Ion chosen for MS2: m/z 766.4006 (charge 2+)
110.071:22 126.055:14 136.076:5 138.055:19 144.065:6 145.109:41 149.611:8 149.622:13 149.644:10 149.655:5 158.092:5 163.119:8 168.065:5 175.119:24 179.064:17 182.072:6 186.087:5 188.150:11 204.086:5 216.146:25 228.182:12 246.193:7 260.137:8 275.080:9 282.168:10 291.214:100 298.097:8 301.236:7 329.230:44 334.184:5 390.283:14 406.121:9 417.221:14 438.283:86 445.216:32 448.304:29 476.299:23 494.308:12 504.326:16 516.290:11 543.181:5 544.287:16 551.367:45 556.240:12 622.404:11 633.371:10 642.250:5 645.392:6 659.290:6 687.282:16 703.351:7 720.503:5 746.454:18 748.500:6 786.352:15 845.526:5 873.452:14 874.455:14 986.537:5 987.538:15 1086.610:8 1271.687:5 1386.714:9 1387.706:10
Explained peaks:
291.214 y1 +K(itraq4)
390.283 y2 +V
504.326 y3 +N
633.371 y4 +E
746.454 y5 +L
845.526 y6 +V
282.168 b1 +(itraq4)-H
556.240 b3 +C(cam)N
687.282 b4 +M
786.352 b5 +V
659.290 a4
406.121 internal-C(cam)NM
110.071 immonium H
145.109 cleaved tag
Best candidate: (itraq4)-HC(cam)NMVLENVK(itraq4)
Confidence: 99%
Mods: an iTRAQ 4-plex tag on the N-terminus, carbamidomethylation on C2 and an iTRAQ 4-plex tag on K10 | Chemical formula: C59[13C]6H110N18[15N]2O18S2 | Calculated mass: 1530.7890 Da | Bonds covered: 8 of 9 | From protein: Small nuclear ribonucleoprotein Sm D2 (Snrpd2, P62317) | Residues: 62-71

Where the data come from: Taxonomy: Mus musculus. Sample details: material: sperm; itraq mix: Cmtm4 knockout and wild type. Digestion protease: trypsin. The instrument used was Q Exactive.